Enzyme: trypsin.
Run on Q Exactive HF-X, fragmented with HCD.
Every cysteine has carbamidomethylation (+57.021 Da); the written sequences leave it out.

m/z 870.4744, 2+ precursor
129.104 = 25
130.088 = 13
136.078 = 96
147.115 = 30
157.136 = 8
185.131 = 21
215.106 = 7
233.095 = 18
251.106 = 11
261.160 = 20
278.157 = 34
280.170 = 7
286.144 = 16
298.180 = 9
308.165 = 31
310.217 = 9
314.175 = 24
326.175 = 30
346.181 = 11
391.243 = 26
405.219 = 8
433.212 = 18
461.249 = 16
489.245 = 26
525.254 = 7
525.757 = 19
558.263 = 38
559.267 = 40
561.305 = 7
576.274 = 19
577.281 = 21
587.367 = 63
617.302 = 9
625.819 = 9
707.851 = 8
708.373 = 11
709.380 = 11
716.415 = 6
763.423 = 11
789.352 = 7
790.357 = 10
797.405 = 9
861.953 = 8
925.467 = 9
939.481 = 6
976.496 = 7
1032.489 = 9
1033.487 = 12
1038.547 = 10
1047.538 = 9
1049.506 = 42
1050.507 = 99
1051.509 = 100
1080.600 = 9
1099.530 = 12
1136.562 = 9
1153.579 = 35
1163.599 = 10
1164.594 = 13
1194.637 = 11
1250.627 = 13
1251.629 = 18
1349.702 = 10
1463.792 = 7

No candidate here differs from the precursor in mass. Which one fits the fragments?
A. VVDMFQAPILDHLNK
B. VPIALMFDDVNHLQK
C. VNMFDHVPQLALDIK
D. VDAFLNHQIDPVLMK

D, that is, VDAFLNHQIDPVLMK.

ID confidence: 99%
Assigned peaks: 587.367 = y5 | 1153.579 = b10 | 278.157 = y2 | 326.175 = int. IDP | 147.115 = y1 | 391.243 = y3 | 129.104 = y1-H2O | 433.212 = b4 | 1251.629 = b11 M+1 | 286.144 = b3 | 1250.627 = b11 | 130.088 = y1-NH3 | 763.423 = y13++ | 1194.637 = y10 | 1349.702 = b12 | 1038.547 = b9 | 310.217 = int. PVL | 925.467 = b8 | 625.819 = b11++ | 1080.600 = y9 | 617.302 = b11-NH3++ | 797.405 = b7 | 1136.562 = b10-NH3 | 861.953 = parent-NH3++ | 405.219 = a4 | 215.106 = b2